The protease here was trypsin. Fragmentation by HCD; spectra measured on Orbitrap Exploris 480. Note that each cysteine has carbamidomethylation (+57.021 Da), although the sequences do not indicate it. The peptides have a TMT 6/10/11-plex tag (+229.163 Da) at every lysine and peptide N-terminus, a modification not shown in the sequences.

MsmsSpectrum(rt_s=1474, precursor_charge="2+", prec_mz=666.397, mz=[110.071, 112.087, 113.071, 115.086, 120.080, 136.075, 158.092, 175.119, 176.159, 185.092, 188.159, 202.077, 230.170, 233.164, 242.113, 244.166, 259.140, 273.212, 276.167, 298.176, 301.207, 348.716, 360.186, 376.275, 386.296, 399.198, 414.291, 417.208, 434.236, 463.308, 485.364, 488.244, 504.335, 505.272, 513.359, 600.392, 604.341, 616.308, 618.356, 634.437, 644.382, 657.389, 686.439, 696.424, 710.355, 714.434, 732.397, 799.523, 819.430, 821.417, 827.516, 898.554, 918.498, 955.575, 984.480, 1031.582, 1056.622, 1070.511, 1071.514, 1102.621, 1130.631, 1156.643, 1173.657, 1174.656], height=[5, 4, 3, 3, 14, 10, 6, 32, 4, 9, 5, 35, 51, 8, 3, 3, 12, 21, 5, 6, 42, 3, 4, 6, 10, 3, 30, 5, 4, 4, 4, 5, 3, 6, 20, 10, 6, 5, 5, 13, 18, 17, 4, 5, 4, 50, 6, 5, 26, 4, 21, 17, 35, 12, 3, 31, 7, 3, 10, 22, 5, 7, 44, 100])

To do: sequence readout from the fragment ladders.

The precursor has m/z 666.397 and charge 2+, which gives a neutral mass of 1330.779 Da.

y ladder, read from the C-terminal end, beginning with water plus a proton (19.018):
y1 175.119: +156.101 = R
y2 276.167: +101.048 = T
y4 434.236: +158.069 = a gap consistent with A + S, or G + T
y5 505.272: +71.036 = A
y6 618.356: +113.084 = L/I
y7 732.397: +114.041 = N
y8 819.430: +87.033 = S
y9 918.498: +99.068 = V
y10 1031.582: +113.084 = L/I
The last y ion falls 300.20 short of MH+, which corresponds to A with the terminal +229.16

Reading the b ions from the N-terminus, with a proton (1.007) as the start:
b1 301.207: +300.200 = A with the terminal +229.16
b2 414.291: +113.084 = L/I
b3 513.359: +99.068 = V
b4 600.392: +87.033 = S
b5 714.434: +114.042 = N
b6 827.516: +113.082 = L/I
b7 898.554: +71.038 = A
b8 955.575: +57.021 = G
b9 1056.622: +101.047 = T
Whole peptide (MH+, less water) minus the last b ion: 257.15 = a gap consistent with R + T

For the matched peptide, AIVSNIAGTTR, the calculated mass is 1330.777 Da. Telling L from I takes more than these masses.

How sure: 99%
Ions assigned: whole tag 230.170, b_5 714.434, b_1 301.207, y_9 918.498, y_1 175.119, y_10 1031.582, b_2 414.291, y_8 819.430, a_1 273.212, b_6 827.516, b_3 513.359, prec-H2O(2+) 657.389, b_7 898.554, y_2-NH3 259.140, b_8 955.575, b_4 600.392, a_2 386.296, b_9 1056.622, y_5 505.272, y_7 732.397, y_1-NH3 158.092, y_4-NH3 417.208, b_5-H2O 696.424, y_6 618.356, a_6 799.523, y_2 276.167, y_5-NH3 488.244, y_3-NH3 360.186, y_4 434.236, a_5 686.439, immonium R-NH3 112.087, a_3 485.364